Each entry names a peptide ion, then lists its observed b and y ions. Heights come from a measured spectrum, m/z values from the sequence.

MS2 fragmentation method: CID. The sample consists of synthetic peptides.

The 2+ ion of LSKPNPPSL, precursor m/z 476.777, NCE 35
201.123	23	b2+
219.134	6	y2+
316.187	16	y3+
319.187	6	b6++
329.218	24	b3+
367.713	24	b7++
376.719	7	y7++
411.229	44	b8++
413.239	100	y4+
420.235	36	y8++
426.271	2	b4+
527.282	2	y5+
540.314	60	b5+
624.335	96	y6+
637.367	14	b6+
734.420	8	b7+
752.430	69	y7+
821.452	19	b8+
839.462	27	y8+

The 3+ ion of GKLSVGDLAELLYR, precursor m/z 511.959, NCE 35
175.119	7	y1+
186.124	10	b2+
226.137	2	y3++
243.158	1	b5++
271.668	1	b6++
282.679	12	y4++
299.208	5	b3+
329.182	2	b7++
338.182	100	y2+
347.200	13	y5++
382.719	9	y6++
385.724	22	b8++
386.240	16	b4+
421.243	31	b9++
439.261	5	y7++
451.266	99	y3+
485.764	37	b10++
496.774	3	y8++
525.285	4	y9++
542.306	57	b11++
542.330	57	b6+
564.350	60	y4+
574.819	23	y10++
598.848	58	b12++
618.335	3	y11++
657.357	13	b7+
680.380	9	b13++
693.393	59	y5+
738.925	1	y13++
764.430	16	y6+
770.441	14	b8+
841.478	17	b9+
877.514	1	y7+
970.520	11	b10+
1083.604	4	b11+
1148.631	1	y10+

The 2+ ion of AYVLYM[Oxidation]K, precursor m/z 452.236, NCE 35
147.113	1	y1+
235.108	42	b2+
285.651	1	y4++
294.148	2	y2+
334.176	29	b3+
335.186	8	y5++
416.717	4	y6++
447.260	1	b4+
457.212	13	y3+
570.296	49	y4+
610.324	2	b5+
669.364	100	y5+
757.359	3	b6+
832.427	1	y6+

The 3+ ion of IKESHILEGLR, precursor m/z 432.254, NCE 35
173.116	1	y3++
175.119	2	y1+
186.118	1	b3++
242.186	8	b2+
288.203	1	y2+
294.179	3	y5++
298.164	7	b5++
345.224	18	y3+
350.721	10	y6++
354.706	30	b6++
371.229	4	b3+
411.248	24	b7++
419.251	12	y7++
458.261	1	b4+
462.767	14	y8++
474.267	39	y4+
475.769	14	b8++
504.280	2	b9++
527.288	100	y9++
560.822	2	b10++
587.351	48	y5+
591.336	67	y10++
595.320	24	b5+
700.435	9	y6+
708.404	7	b6+
821.488	1	b7+
837.494	1	y7+
924.526	1	y8+
1007.552	1	b9+
1053.569	1	y9+
1120.636	1	b10+

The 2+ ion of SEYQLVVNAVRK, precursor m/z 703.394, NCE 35
217.082	5	b2+
303.214	10	y2+
380.145	10	b3+
393.253	1	y7++
402.282	7	y3+
449.795	2	y8++
473.319	14	y4+
508.204	11	b4+
513.825	9	y9++
587.362	59	y5+
595.356	72	y10++
621.288	27	b5+
630.341	4	b11++
659.878	4	y11++
686.431	100	y6+
720.356	13	b6+
785.499	84	y7+
819.425	7	b7+
898.583	57	y8+
933.468	1	b8+
1004.505	8	b9+
1026.642	16	y9+
1103.573	3	b10+
1189.705	7	y10+
1259.674	8	b11+
1318.748	1	y11+

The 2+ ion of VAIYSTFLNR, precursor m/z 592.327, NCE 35
171.113	4	b2+
175.119	1	y1+
284.197	27	b3+
289.162	18	y2+
369.201	1	y6++
402.246	28	y3+
447.260	21	b4+
450.732	2	y7++
507.274	64	y8++
534.292	10	b5+
542.793	3	y9++
549.314	31	y4+
635.340	6	b6+
650.362	36	y5+
737.394	96	y6+
782.408	9	b7+
895.492	11	b8+
900.457	100	y7+
1009.535	3	b9+
1013.541	35	y8+
1084.579	5	y9+

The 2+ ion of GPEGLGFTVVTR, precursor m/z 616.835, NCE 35
175.119	1	y1+
276.167	5	y2+
284.124	10	b3+
341.146	3	b4+
361.713	1	y6++
375.235	10	y3+
390.224	1	y7++
446.766	1	y8++
454.230	21	b5+
474.303	9	y4+
475.277	2	y9++
511.251	8	b6+
539.798	1	y10++
575.351	24	y5+
588.325	4	y11++
658.320	4	b7+
722.420	25	y6+
759.367	3	b8+
779.441	100	y7+
858.436	4	b9+
892.525	12	y8+
949.547	25	y9+
957.504	4	b10+
1058.552	2	b11+
1078.589	6	y10+